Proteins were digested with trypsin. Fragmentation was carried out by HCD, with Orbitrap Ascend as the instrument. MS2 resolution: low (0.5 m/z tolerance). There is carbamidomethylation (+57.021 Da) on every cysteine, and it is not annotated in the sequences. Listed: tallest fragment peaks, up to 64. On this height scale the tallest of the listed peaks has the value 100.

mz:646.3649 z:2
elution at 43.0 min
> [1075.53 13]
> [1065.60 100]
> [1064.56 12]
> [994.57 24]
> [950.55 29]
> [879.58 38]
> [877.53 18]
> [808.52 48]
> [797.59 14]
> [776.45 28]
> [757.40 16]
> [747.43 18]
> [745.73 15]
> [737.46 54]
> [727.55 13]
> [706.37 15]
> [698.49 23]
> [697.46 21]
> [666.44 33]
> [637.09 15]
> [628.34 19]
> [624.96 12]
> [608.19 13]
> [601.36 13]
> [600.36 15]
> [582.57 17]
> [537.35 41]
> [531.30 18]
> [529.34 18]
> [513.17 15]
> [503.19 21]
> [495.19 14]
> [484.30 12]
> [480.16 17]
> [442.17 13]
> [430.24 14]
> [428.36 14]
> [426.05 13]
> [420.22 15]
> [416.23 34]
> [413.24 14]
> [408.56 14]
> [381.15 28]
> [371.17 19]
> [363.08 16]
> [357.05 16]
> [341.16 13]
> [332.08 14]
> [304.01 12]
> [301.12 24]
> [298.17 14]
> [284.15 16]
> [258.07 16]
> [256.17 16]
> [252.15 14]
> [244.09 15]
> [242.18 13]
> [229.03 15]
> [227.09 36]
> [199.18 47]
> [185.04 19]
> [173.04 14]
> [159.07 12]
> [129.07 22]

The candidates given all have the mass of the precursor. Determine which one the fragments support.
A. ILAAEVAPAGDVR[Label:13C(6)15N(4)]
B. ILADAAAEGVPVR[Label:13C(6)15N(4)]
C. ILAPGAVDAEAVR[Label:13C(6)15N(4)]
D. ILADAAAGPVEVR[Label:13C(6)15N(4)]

Choice B, ILADAAAEGVPVR[Label:13C(6)15N(4)]. b and y ion matches: 6 for A, 15 for B, 9 for C and 12 for D.

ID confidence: 0.99
Annotated peaks: 1065.60 y(11) | 737.46 y(7) | 808.52 y(8) | 199.18 a(2) | 537.35 y(5) | 879.58 y(9) | 227.09 b(2) | 666.44 y(6) | 381.15 y(3) | 994.57 y(10) | 185.04 y(1) | 284.15 y(2) | 298.17 b(3) | 413.24 b(4) | 484.30 b(5)